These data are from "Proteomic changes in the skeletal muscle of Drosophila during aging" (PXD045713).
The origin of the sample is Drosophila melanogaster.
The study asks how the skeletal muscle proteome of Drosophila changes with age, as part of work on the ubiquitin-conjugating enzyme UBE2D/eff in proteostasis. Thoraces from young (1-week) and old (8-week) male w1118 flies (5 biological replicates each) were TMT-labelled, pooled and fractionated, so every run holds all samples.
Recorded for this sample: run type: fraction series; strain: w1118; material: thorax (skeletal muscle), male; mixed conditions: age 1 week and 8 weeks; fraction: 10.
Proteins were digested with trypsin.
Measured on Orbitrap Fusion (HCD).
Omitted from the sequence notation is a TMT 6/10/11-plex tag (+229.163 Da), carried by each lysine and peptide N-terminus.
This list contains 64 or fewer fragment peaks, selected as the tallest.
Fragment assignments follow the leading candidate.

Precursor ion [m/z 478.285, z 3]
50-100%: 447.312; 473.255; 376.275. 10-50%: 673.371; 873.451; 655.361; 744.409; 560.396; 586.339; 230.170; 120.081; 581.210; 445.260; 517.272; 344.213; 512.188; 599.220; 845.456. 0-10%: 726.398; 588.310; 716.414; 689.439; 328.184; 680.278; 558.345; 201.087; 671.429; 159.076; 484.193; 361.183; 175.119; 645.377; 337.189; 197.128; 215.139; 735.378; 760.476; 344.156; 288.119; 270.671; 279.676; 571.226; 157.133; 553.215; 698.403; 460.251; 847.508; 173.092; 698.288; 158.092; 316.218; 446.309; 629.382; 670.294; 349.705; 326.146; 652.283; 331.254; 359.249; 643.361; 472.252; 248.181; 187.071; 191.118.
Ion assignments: 376.275 y(1) +K, 447.312 y(2) +A, 560.396 y(3) +L, 689.439 y(4) +E, 760.476 y(5) +A, 847.508 y(6) +S, 344.213 b(1) +N, 473.255 b(2) +E, 586.339 b(3) +I, 673.371 b(4) +S, 744.409 b(5) +A, 873.451 b(6) +E, 359.249 y(1)-NH3, 671.429 y(4)-H2O, 655.361 b(4)-H2O, 726.398 b(5)-H2O, 316.218 a(1), 445.260 a(2), 558.345 a(3), 645.377 a(4), 716.414 a(5), 845.456 a(6), 159.076 internal SA, 173.092 internal AE-CO, 201.087 internal AE, 288.119 internal SAE, 230.170 tag ion
Rank 1: NEISAELAK (99%)
Modifications: only the fixed ones
Elemental formula: C57[13C]8H111N13[15N]2O20
Monoisotopic mass: 1431.8339 Da
Intensity explained: 78%
Bond coverage: 8 of 8
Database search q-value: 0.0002
Organism: Drosophila melanogaster
Order taken from the database: none